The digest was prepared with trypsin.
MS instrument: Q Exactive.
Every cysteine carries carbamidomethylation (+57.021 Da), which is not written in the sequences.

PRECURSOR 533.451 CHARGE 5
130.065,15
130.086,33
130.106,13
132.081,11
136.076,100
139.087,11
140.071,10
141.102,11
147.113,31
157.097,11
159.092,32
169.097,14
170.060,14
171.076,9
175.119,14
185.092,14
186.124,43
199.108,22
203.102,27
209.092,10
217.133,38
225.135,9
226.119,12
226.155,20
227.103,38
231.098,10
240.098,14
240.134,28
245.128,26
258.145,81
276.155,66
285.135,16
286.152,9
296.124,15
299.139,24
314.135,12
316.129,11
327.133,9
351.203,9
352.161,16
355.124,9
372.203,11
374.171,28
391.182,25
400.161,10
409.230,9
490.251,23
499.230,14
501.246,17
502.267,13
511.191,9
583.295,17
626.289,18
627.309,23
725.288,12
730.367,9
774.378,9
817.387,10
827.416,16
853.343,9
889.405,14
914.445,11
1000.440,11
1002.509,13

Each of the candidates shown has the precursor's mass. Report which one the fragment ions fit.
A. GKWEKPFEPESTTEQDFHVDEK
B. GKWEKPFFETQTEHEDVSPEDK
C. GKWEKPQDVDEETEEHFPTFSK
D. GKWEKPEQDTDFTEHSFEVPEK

The answer is A, GKWEKPFEPESTTEQDFHVDEK. Series b and y, matched ions: 11 for A, 5 for B, 4 for C and 5 for D.

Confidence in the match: confident, 99%
Annotation: 258.15: y2-H2O; 276.16: y2; 186.12: b2; 130.09: y1-NH3; 159.09: imm(W); 147.11: y1; 374.17: internal-PFE; 391.18: y3; 490.25: y4; 627.31: y5; 501.25: b4; 352.16: internal-HVD; 296.12: internal-PES-H2O; 169.10: b2-NH3; 499.23: internal-DFHV; 889.41: y7; 502.27: internal-EKPF; 1002.51: b8; 314.14: internal-PES; 372.20: b3; 1000.44: y8-NH3; 400.16: internal-DFH; 774.38: y6